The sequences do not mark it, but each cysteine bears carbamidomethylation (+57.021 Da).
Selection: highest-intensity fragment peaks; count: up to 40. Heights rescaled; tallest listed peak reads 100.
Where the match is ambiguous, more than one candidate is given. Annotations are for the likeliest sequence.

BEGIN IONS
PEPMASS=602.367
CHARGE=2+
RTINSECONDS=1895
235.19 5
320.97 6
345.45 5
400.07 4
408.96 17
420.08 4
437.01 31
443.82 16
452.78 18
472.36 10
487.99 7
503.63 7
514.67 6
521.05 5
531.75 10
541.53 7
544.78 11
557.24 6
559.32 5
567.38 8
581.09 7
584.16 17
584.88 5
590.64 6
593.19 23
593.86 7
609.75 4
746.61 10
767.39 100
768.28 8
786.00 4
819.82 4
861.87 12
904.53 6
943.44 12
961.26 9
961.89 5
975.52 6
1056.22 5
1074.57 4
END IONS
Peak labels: 557.24 -> y5; 767.39 -> y7 +PL; 904.53 -> y8 +H; 452.78 -> y8++; 975.52 -> y9 +A; 544.78 -> y10++ +I; 437.01 -> b4; 408.96 -> a4; 593.19 -> parent-H2O++; 768.28 -> y7 iso1
Rank 1: DIAHPLVLVAR (prob. 99%)
PTMs: none; Theoretical neutral mass: 1202.7135 Da; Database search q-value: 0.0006; From protein: Phosphoglucosamine mutase (glmM, A0A2T5INY0); Protein positions: 40-50; Species: Trichococcus patagoniensis; Stretches of unproven order: P5-L6, V7-R11

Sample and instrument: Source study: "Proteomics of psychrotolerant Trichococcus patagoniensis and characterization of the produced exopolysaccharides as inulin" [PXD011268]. Sample organism: Trichococcus patagoniensis. Sample conditions: strain: DSM 18806T; material: cells; treatment: growth at 0 °C; extract: French press lysate, in-gel tryptic digest; fraction: gel slice c. Proteins were cut into peptides with trypsin. The instrument was LTQ Orbitrap, and the fragmentation method was CID. MS2 resolution: low (0.5 m/z tolerance).